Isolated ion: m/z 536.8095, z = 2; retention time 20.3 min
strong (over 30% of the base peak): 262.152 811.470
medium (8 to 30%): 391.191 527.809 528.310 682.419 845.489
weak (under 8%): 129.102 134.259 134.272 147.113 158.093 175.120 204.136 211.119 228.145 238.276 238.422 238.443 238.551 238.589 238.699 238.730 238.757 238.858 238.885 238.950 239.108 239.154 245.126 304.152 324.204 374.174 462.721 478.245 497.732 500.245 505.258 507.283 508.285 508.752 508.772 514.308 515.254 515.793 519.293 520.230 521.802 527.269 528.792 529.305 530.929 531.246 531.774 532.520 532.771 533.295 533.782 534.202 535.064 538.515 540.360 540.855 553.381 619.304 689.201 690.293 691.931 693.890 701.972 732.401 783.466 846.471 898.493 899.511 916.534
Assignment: ARILVEESR
Estimated confidence: near certain
Could also be: -
Modified residues: none | Elemental formula: C45H81N15O15 | Bonds covered: 7 of 8 | Measured neutral mass: 1071.604 Da | Residues the ladder does not order: A1-R2
Labelled peaks: 175.120: y1 | 262.152: y2 | 391.191: y3 | 520.230: y4 | 619.304: y5 | 732.401: y6 | 845.489: y7 | 228.145: b2 | 553.381: b5 | 682.419: b6 | 811.470: b7 | 898.493: b8 | 158.093: y1-17 | 245.126: y2-17 | 374.174: y3-17 | 211.119: b2-17 | 324.204: b3-17 | 783.466: a7 | 527.809: prec-18^2 | 528.310: prec-18^2 M+1

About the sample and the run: Sample details: run type: standard. Fragmentation by HCD. These are synthetic peptides, not a digest.